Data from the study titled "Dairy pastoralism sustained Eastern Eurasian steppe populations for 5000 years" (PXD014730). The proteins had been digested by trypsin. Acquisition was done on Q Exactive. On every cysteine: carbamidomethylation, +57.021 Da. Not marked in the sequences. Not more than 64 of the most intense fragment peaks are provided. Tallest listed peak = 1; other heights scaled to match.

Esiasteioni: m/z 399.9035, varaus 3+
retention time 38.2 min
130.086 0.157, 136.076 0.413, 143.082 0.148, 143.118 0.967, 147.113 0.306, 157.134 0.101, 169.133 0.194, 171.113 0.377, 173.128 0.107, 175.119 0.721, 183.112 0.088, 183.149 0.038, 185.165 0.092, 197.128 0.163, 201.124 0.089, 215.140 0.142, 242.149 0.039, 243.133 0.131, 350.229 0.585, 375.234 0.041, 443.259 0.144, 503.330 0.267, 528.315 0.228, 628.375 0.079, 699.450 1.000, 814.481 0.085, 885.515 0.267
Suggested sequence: AAGIADPVKVTR
Match probability: 99%
Modified residues: none; Formula: C52H92N16O16; Calculated mass: 1196.6877 Da; Explained intensity: 79%; Measured neutral mass: 1196.689 Da; Specificity: one end was not made by the enzyme
Peak identities:
699.450,y6
143.118,internal GI-CO
175.119,y1
350.229,y6++
171.113,internal GI
885.515,y8
503.330,y4
528.315,y10++
169.133,internal PV-CO
197.128,internal PV
143.082,b2
443.259,y8++
173.128,internal VT-CO
201.124,internal VT
183.112,internal VT-H2O
814.481,y7
375.234,y3
242.149,internal AGI